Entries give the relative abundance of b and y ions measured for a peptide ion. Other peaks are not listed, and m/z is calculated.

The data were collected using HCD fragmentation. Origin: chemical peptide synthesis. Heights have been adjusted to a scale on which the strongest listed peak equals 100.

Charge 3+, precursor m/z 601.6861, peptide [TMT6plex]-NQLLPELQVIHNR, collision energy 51
175.119|13 (y1)
213.614|2 (y3(2+))
289.162|7 (y2)
344.213|47 (b1)
426.221|9 (y3)
472.272|100 (b2)
539.305|8 (y4)
585.356|38 (b3)
638.373|5 (y5)
698.440|13 (b4)
766.432|3 (y6)
879.516|2 (y7)
924.535|2 (b6)
1105.611|1 (y9)

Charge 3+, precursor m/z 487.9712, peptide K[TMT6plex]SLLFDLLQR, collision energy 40
175.119|42 (y1)
303.178|15 (y2)
416.262|26 (y3)
445.297|81 (b2)
529.346|72 (y4)
558.381|100 (b3)
644.373|53 (y5)
671.465|24 (b4)
791.441|46 (y6)
904.525|11 (y7)
933.561|4 (b6)

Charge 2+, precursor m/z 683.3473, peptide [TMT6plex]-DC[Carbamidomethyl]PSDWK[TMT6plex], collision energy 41
345.197|87 (b1)
376.276|46 (y1)
505.228|48 (b2)
562.355|100 (y2)
602.281|4 (b3)
677.382|11 (y3)
689.313|10 (b4)
764.414|9 (y4)
804.340|83 (b5)
861.467|28 (y5)
990.419|5 (b6)
1021.497|13 (y6)

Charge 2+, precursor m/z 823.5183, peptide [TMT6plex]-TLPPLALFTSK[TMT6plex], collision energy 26
331.218|18 (b1)
376.276|5 (y1)
444.302|100 (b2)
463.308|6 (y2)
541.355|4 (b3)
564.355|7 (y3)
601.871|49 (y9(2+))
658.413|3 (y10(2+))
711.424|7 (y4)
751.492|3 (b5)
895.545|7 (y6)
935.613|4 (b7)
1082.681|4 (b8)
1183.729|2 (b9)
1202.735|96 (y9)
1270.761|2 (b10)
1315.819|11 (y10)

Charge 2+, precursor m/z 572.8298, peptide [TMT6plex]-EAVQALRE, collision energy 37
304.162|10 (y2)
359.213|31 (b1)
417.246|9 (y3)
430.250|35 (b2)
499.303|35 (b7(2+))
529.318|63 (b3)
616.341|10 (y5)
657.377|87 (b4)
715.410|18 (y6)
728.414|100 (b5)
786.447|71 (y7)
841.498|31 (b6)

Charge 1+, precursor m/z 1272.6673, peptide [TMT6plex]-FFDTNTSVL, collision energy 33
377.239|43 (b1)
524.307|23 (b2)
639.334|100 (b3)
740.382|22 (b4)
854.425|35 (b5)
955.472|24 (b6)
1042.504|34 (b7)
1141.573|18 (b8)

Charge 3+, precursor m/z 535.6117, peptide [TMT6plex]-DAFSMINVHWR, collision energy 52
175.119|51 (y1)
249.632|5 (y3(2+))
345.197|81 (b1)
361.198|29 (y2)
416.234|100 (b2)
498.257|17 (y3)
563.303|75 (b3)
597.326|8 (y4)
650.335|71 (b4)
711.369|12 (y5)
781.375|11 (b5)
824.453|4 (y6)
894.459|1 (b6)

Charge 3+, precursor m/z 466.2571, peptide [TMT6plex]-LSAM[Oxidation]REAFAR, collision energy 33
175.119|100 (y1)
197.116|4 (y3(2+))
232.634|3 (y4(2+))
246.156|18 (y2)
343.254|15 (b1)
375.206|28 (y6(2+))
393.224|30 (y3)
430.286|16 (b2)
464.262|40 (y4)
467.255|7 (b6(2+))
501.323|34 (b3)
502.773|8 (b7(2+))
527.759|3 (y9(2+))
576.308|16 (b8(2+))
593.304|25 (y5)
611.826|14 (b9(2+))

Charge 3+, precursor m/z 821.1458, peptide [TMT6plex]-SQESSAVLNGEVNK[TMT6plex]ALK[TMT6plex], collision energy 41
317.202|58 (b1)
376.276|60 (y1)
445.261|49 (b2)
459.331|2 (y4(2+))
489.360|27 (y2)
516.352|3 (y5(2+))
560.397|26 (y3)
565.887|3 (y6(2+))
574.303|60 (b3)
661.335|43 (b4)
748.367|90 (b5)
819.405|100 (b6)
857.535|3 (y12(2+))
917.655|5 (y4)
918.473|47 (b7)
1145.600|7 (b9)
1202.621|2 (b10)
1331.664|5 (b11)
1430.873|2 (y9)

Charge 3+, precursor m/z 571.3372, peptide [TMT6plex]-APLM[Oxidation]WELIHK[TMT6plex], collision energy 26
257.171|62 (y2(2+))
301.207|6 (b1)
313.713|20 (y3(2+))
370.255|16 (y4(2+))
376.276|48 (y1)
434.776|7 (y5(2+))
511.344|11 (b3)
513.335|100 (y2)
527.816|5 (y6(2+))
626.419|31 (y3)
658.380|48 (b4)
668.868|13 (b9(2+))
706.402|6 (y9(2+))
739.503|22 (y4)
844.459|14 (b5)
973.501|25 (b6)
1086.586|23 (b7)
1199.670|19 (b8)